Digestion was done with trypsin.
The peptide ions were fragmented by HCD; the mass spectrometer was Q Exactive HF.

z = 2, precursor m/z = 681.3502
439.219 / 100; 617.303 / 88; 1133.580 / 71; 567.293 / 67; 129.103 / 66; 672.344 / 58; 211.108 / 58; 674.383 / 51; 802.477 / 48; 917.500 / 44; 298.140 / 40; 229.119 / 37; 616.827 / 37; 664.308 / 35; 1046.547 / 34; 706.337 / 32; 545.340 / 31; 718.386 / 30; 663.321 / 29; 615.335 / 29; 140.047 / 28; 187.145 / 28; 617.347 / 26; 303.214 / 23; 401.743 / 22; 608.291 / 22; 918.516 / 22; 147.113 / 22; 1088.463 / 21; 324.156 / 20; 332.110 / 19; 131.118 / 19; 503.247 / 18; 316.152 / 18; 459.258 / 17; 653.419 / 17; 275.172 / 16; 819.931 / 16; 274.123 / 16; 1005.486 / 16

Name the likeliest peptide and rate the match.
(+42.01)-SVSEDKELERK
Assignment confidence: very strong

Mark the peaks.
* 147.11 = y1
* 303.21 = y2
* 545.34 = y4
* 674.38 = y5
* 802.48 = y6
* 401.74 = y6++
* 917.50 = y7
* 459.26 = y7++
* 1046.55 = y8
* 1133.58 = y9
* 567.29 = y9++
* 616.83 = y10++
* 229.12 = b2
* 316.15 = b3
* 608.29 = b10++
* 129.10 = y1-H2O
* 211.11 = b2-H2O
* 298.14 = b3-H2O
* 672.34 = p-H2O++
* 332.11 = SED internal

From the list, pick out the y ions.
y1, y2, y4, y5, y6, y7, y8, y9 and y10.

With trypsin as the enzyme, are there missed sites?
The chain stayed uncut after K6 and R10, which makes 2.

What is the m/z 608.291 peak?
That's b10++ at m/z 608.291, in other words the first 10 residues (SVSEDKELER), charge 2+.